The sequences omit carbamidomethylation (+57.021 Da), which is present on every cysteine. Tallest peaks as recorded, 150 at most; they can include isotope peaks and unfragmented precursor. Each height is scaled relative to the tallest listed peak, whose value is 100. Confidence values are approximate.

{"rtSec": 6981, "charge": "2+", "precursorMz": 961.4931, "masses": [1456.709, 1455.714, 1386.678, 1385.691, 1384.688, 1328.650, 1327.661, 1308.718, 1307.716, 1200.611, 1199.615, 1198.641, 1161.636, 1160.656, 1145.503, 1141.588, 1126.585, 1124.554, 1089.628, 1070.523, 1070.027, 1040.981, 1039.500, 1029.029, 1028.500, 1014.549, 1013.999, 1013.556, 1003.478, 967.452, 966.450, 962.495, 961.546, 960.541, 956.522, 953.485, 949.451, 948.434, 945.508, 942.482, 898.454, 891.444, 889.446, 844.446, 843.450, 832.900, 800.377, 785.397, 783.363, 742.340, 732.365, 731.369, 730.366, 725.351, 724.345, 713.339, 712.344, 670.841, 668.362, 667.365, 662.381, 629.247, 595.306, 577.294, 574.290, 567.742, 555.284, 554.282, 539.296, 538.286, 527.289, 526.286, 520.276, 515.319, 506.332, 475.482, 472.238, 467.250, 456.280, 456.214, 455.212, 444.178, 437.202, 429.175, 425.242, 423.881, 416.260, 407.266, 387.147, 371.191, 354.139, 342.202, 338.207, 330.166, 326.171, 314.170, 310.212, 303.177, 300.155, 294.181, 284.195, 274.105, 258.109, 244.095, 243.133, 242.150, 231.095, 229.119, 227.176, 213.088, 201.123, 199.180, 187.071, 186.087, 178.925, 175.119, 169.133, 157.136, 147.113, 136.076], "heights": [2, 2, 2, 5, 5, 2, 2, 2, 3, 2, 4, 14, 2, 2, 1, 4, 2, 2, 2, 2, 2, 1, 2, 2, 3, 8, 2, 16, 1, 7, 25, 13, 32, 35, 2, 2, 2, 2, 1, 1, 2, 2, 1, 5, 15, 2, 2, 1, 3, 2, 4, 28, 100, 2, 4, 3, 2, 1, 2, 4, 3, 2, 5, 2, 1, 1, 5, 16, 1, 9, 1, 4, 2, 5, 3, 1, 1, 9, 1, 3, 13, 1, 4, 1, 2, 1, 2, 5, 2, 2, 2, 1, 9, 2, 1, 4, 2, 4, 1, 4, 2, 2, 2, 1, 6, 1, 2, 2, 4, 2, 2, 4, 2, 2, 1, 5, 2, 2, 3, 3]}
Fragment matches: 175.12 y1; 186.09 int GQ; 187.07 int GE; 199.18 int II-CO; 227.18 int II; 242.15 int LGA; 243.13 int IE; 258.11 int EAG; 284.20 int GLI; 303.18 y3; 310.21 a3; 314.17 int IEA; 338.21 b3; 371.19 int IEAG; 387.15 int EAGE; 416.26 y4; 467.25 b4; 520.28 b5-H2O; 538.29 b5; 577.29 b6-H2O; 595.31 b6; 713.34 y7-NH3; 724.35 b7; 725.35 b7 isotope; 730.37 y7; 731.37 y7 isotope; 732.37 y7 2nd isotope; 843.45 y8; 948.43 b10-H2O; 956.52 y9; 966.45 b10; 967.45 b10 isotope; 1013.56 y10; 1198.64 y12; 1327.66 y13; 1384.69 y14; 1385.69 y14 isotope; 1455.71 y15; 1456.71 y15 isotope
Best candidate: (pyro)-QIIEAGEGQGLIPCGLGAR (prob. 0.99)
Modified residues: cyclisation to pyroglutamate on the N-terminus
Formula: C82H136N24O27S
Monoisotopic mass: 1920.9727 Da
Explained intensity: 54%
Precursor neutral mass: 1920.972 Da

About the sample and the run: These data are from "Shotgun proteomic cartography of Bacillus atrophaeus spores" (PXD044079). The sample originates from Bacillus atrophaeus ATCC 9372. Sample conditions: strain: ATCC 9372; material: spores; extract: SDS-PAGE single band, trypsin digest. Protease: trypsin. The mass spectrometer was Q Exactive HF.